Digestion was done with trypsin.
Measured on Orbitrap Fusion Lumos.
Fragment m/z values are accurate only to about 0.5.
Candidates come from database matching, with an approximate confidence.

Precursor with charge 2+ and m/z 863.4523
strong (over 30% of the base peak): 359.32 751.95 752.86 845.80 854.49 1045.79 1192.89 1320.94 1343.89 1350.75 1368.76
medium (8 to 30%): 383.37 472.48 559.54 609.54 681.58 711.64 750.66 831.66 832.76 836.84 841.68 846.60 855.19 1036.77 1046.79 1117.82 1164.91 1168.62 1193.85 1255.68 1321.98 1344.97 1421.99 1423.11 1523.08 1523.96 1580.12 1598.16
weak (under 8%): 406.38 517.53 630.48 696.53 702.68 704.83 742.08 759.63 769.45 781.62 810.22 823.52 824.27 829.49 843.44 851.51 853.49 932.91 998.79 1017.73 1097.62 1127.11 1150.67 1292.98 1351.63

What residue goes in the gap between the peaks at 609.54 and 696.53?
Gap of 86.99 observed, consistent with residue mass 87.03 for serine (S).

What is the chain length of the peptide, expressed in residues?
14 residues long.

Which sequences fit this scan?
ILRPESYWFQTTGK (firm, 99%)

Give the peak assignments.
b3 383.37
y4 406.38
y5-17 517.53
y9(2+) 559.54
b5 609.54
y6 681.58
b6 696.53
b11(2+) 711.64
y12(2+) 750.66
a7 831.66
b7-18 841.68
parent-18(2+) 854.49
a8 1017.73
b8 1045.79
b8+i 1046.79
y9 1117.82
b9 1192.89
b9+i 1193.85
a10 1292.98
b10 1320.94
b10+i 1321.98
y11 1343.89
y11+i 1344.97
b11 1421.99
b11+i 1423.11
b12 1523.08
b12+i 1523.96
b13 1580.12

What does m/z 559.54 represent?
The peak at m/z 559.54 is y9(2+): the last 9 residues (SYWFQTTGK), charge 2+.

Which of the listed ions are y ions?
y4, y6, y9, y11 and y12.

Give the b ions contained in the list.
b3, b5, b6, b8, b9, b10, b11, b12 and b13.

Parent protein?
Photosystem I reaction center subunit IV (SELMODRAFT_49753, D8S8J0), residues 24 to 37.